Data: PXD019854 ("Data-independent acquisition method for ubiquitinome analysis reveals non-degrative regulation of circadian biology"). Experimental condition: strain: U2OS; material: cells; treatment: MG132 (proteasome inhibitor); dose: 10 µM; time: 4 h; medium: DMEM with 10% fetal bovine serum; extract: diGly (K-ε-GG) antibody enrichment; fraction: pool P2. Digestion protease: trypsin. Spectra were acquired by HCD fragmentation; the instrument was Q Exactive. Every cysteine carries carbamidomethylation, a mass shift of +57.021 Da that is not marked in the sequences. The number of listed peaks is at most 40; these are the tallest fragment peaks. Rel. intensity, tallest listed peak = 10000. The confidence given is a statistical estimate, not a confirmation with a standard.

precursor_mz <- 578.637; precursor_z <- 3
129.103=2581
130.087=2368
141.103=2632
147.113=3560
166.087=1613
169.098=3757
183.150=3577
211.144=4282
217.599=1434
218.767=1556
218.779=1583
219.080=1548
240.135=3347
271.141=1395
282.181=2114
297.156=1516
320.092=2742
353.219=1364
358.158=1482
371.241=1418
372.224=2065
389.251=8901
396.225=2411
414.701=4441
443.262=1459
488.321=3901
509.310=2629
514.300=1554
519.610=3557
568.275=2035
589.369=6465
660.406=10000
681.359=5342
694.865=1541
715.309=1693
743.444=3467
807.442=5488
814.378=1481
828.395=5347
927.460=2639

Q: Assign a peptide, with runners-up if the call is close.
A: LPAAGVGDM[+15.9949]VM[+15.9949]ATVK[+114.0429]K
How sure: highly likely

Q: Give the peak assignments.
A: [(129.103, "y_1-H2O+"), (130.087, "y_1-NH3+"), (141.103, "int. PA-CO"), (147.113, "y_1+"), (169.098, "int. PA"), (183.150, "a_2+"), (211.144, "b_2+"), (219.080, "int. M[+15.9949]A"), (240.135, "int. PAA"), (282.181, "b_3+"), (297.156, "int. PAAG"), (320.092, "int. GDM[+15.9949]"), (353.219, "b_4+"), (371.241, "y_2-H2O+"), (372.224, "y_2-NH3+"), (389.251, "y_2+"), (396.225, "int. PAAGV"), (443.262, "int. TVK[+114.0429]"), (488.321, "y_3+"), (509.310, "b_6+"), (514.300, "int. ATVK[+114.0429]"), (589.369, "y_4+"), (660.406, "y_5+"), (681.359, "b_8+"), (743.444, "y_6-CH4SO+"), (807.442, "y_6+"), (828.395, "b_9+"), (927.460, "b_10+")]

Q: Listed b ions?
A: b2, b3, b4, b6, b8, b9 and b10.

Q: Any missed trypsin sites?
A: None present.